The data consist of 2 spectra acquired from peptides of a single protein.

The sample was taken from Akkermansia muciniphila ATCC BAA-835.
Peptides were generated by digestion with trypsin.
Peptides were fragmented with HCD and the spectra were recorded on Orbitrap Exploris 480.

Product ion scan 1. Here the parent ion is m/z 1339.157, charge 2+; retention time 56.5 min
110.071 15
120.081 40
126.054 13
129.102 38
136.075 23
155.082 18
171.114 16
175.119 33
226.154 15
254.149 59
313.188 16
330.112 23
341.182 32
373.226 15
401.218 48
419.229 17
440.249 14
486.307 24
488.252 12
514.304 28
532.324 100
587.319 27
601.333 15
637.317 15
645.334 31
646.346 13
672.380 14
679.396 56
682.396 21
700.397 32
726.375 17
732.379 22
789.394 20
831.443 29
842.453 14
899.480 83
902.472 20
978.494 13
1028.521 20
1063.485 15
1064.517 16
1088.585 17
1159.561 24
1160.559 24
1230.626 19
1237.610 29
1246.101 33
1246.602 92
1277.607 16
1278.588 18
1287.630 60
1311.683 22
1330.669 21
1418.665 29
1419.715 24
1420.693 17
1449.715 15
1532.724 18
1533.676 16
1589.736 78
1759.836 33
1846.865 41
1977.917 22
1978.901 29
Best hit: VSPGVFLMSGLGNMGAMEGYFPLFR 99%
Peaks accounted for: 120.081 (imm. F); 136.075 (imm. Y); 155.082 (PG internal); 171.114 (GL internal); 175.119 (y1); 254.149 (PGV internal); 313.188 (a4); 341.182 (b4); 401.218 (PGVF internal); 440.249 (b5); 514.304 (PGVFL internal); 532.324 (y4); 587.319 (b6); 679.396 (y5); 682.396 (b7-H2O); 700.397 (b7); 831.443 (b8); 842.453 (y6); 899.480 (y7); 1028.521 (y8); 1088.585 (b11); 1159.561 (y9); 1160.559 (y21-NH3++); 1246.101 (y23++); 1246.602 (y23++ isotope); 1287.630 (y11); 1418.665 (y12); 1532.724 (y13); 1589.736 (y14); 1759.836 (y16); 1846.865 (y17); 1977.917 (y18)

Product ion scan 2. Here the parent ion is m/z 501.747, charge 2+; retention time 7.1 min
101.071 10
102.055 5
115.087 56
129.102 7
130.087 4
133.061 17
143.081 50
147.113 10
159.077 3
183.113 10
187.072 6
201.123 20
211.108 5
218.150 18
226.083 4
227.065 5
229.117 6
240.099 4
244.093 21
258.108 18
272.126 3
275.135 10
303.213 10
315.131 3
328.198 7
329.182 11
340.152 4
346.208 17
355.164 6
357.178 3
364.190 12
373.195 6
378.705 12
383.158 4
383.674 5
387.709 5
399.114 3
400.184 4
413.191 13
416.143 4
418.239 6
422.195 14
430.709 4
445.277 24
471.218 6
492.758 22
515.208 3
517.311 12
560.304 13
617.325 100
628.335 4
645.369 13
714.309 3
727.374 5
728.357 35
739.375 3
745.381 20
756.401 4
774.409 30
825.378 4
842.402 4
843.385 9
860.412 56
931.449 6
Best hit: AADQGDVQAK 99%
Peaks accounted for: 101.071 (imm. Q); 115.087 (a2); 129.102 (y1-H2O); 130.087 (y1-NH3); 143.081 (b2); 147.113 (y1); 159.077 (AD-CO internal); 187.072 (AD internal); 201.123 (y2-NH3); 218.150 (y2); 240.099 (b3-H2O); 244.093 (DQ internal); 258.108 (b3); 272.126 (GDV internal); 315.131 (ADQ internal); 328.198 (y3-H2O); 329.182 (y3-NH3); 346.208 (y3); 364.190 (y7-H2O++); 373.195 (y7++); 400.184 (QGDV internal); 416.143 (DQGD internal); 422.195 (y8-NH3++); 430.709 (y8++); 445.277 (y4); 560.304 (y5); 617.325 (y6); 727.374 (y7-H2O); 728.357 (y7-NH3); 745.381 (y7); 842.402 (y8-H2O); 843.385 (y8-NH3); 860.412 (y8); 931.449 (y9)

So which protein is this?
Sel1 domain protein repeat-containing protein (Amuc_1976, B2UNS3).

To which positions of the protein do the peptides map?
VSPGVFLMSGLGNMGAMEGYFPLFR (149-173), AADQGDVQAK (346-355).

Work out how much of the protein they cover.
The coverage comes to 35 of 362 residues, or 10%.